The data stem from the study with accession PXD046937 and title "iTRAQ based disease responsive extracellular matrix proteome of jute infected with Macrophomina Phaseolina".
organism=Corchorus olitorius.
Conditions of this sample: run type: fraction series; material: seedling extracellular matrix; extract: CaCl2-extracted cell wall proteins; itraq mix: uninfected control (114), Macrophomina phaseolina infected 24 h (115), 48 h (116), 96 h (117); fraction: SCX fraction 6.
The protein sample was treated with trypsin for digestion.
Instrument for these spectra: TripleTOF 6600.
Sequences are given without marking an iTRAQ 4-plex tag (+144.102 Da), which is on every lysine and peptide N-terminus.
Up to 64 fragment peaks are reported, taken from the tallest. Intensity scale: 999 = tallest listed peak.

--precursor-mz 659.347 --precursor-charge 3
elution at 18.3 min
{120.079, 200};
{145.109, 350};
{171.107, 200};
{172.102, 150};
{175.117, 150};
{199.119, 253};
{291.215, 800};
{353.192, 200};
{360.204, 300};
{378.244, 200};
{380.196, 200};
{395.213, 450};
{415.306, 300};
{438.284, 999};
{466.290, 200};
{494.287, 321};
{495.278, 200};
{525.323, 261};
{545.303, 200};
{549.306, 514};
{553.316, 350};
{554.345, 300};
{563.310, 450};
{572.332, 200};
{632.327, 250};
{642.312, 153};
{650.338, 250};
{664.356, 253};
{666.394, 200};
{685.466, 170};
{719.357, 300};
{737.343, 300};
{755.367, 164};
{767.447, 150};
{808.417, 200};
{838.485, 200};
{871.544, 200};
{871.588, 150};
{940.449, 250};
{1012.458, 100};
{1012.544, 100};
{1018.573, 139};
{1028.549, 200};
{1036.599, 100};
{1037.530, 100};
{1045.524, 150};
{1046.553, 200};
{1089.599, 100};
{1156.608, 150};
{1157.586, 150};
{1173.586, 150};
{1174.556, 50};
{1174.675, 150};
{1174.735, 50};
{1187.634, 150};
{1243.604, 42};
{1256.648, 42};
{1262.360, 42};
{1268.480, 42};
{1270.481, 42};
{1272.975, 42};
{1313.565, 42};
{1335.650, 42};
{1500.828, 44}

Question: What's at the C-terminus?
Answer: Lysine (K).

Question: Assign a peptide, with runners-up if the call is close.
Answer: {"SYVSSSANPTATIDFK": "confident, 99%"}

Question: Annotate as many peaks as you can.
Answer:
120.079,immonium F
145.109,intact tag
291.215,y1
395.213,b2
438.284,y2
466.290,a3
494.287,b3
553.316,y3
563.310,b4-H2O
650.338,b5-H2O
666.394,y4
737.343,b6-H2O
755.367,b6
767.447,y5
808.417,b7-H2O
838.485,y6
940.449,b8
1018.573,y8-H2O
1036.599,y8
1037.530,b9

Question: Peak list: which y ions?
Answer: y1, y2, y3, y4, y5, y6 and y8.

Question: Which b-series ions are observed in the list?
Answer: b2, b3, b6, b8 and b9.